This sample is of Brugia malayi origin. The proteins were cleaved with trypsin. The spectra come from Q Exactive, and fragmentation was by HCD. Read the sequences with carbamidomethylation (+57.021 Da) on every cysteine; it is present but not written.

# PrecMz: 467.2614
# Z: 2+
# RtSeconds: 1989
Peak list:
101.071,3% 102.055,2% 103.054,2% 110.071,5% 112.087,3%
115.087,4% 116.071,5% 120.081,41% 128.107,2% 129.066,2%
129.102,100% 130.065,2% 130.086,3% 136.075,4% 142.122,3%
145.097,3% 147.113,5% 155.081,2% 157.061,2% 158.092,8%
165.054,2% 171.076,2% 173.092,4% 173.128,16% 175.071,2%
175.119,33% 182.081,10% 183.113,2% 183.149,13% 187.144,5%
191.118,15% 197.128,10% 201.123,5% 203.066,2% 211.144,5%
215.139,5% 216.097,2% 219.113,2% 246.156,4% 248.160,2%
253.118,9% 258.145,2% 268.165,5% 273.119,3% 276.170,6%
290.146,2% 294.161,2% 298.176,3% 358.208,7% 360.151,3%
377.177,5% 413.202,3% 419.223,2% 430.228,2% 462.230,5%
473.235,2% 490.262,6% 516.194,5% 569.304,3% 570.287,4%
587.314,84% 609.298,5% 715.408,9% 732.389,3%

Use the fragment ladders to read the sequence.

The precursor ion at m/z 467.2614 carries charge 2+, so its neutral mass is 932.508 Da.

Stepping through the y ions from the C-terminus, beginning from water plus a proton (19.018):
y1 175.119: +156.101 = R
y2 290.146: +115.027 = D
y3 377.177: +87.031 = S
y4 490.262: +113.085 = L/I
y5 587.314: +97.052 = P
y6 715.408: +128.094 = K
MH+ - last y ion: 218.11 = a mass that would fit A + F

Sequence with mass gaps: [gap 218.11]KPLSDR. L = Leu or Ile.

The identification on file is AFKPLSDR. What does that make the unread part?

The gap of 218.11 is AF, calculated 218.106.
Total: 932.508 Da calculated, 932.508 Da from the precursor.

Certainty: high, 99%
Fragment assignments: 112.09 is immonium R-NH3, 120.08 is immonium F, 158.09 is y1-NH3, 173.13 is LS-CO internal, 175.07 is SD-CO internal, 175.12 is y1, 183.11 is LS-H2O internal, 183.15 is PL-CO internal, 191.12 is a2, 201.12 is LS internal, 203.07 is SD internal, 211.14 is PL internal, 219.11 is b2, 273.12 is y2-NH3, 276.17 is FK internal, 290.15 is y2, 294.16 is y5++, 298.18 is PLS internal, 358.21 is y6++, 360.15 is y3-NH3, 377.18 is y3, 413.20 is PLSD internal, 473.24 is y4-NH3, 490.26 is y4, 569.30 is y5-H2O, 570.29 is y5-NH3, 587.31 is y5, 715.41 is y6